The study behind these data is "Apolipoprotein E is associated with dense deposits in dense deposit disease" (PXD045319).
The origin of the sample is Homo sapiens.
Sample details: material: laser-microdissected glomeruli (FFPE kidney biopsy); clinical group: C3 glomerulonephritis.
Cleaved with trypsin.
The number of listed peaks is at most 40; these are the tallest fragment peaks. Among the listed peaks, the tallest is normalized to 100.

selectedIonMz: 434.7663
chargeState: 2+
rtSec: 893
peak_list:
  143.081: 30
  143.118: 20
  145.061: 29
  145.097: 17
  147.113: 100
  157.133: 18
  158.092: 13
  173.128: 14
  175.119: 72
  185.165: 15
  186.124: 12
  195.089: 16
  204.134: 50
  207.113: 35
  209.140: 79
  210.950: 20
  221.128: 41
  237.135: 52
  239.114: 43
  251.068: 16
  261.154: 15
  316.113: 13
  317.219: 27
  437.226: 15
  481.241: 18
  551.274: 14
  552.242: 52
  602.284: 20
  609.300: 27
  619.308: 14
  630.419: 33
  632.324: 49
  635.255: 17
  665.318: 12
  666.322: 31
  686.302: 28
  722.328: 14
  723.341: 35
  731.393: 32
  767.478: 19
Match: THLELKK - 95%
PTMs: none; Chemical formula: C39H69N11O11; Calculated mass: 867.5178 Da; Intensity explained: 18%; Organism: Homo sapiens; Order not fixed by the main ion series: L3-E4, L5-K6
Fragment annotation:
147.113: y1
630.419: y5
767.478: y6
239.114: b2
481.241: b4
Likely co-fragmented peptide: HVAEDLGK (2+), giving y2 204.134, b2 237.135, y3 317.219, b5 552.242, y6 632.324, y7 731.393